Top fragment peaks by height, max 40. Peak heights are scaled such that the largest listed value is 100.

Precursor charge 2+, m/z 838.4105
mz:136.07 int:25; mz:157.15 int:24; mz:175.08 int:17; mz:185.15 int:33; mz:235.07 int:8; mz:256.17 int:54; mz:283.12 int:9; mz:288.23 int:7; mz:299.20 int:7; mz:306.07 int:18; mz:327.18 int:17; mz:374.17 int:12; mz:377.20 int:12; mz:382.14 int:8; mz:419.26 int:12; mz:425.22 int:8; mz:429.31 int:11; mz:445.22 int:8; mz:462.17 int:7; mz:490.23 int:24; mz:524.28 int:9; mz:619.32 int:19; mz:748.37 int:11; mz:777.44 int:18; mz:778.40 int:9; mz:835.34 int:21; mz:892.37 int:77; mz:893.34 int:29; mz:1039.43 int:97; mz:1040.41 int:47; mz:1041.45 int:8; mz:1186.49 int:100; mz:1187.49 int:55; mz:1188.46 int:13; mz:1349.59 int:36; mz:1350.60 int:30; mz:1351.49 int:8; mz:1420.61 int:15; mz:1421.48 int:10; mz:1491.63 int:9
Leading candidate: ALAAYFFGSEEAMIR
Confidence in the match: 99%
Runners-up: none
Elemental formula: C77H114N18O22S
Precursor error: -0.7 ppm
Explained intensity: 83%
Cleavages seen: 11 of 14
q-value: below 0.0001
Measured neutral mass: 1674.806 Da
Identified fragments:
- 1186.49: y10
- 1039.43: y9
- 892.37: y8
- 1187.49: y10 iso1
- 256.17: b3
- 1040.41: y9 iso1
- 1349.59: y11
- 185.15: b2
- 1350.60: y11 iso1
- 893.34: y8 iso1
- 136.07: imm. Y
- 490.23: y4 or b5
- 157.15: a2 or y1-18
- 835.34: y7
- 619.32: y5 or b6-18
- 175.08: y1
- 327.18: b4
- 1420.61: y12
- 419.26: y3
- 748.37: y6
- 1421.48: y12 iso1
- 1491.63: y13
- 462.17: a5
- 288.23: y2
- 299.20: a4

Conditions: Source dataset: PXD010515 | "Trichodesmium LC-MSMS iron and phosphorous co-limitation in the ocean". Organism: Trichodesmium erythraeum IMS101. Experimental condition: strain: IMS101. The digesting enzyme was trypsin. Analysis was carried out on Orbitrap Fusion. Expect fragment mass errors of up to 0.5 m/z.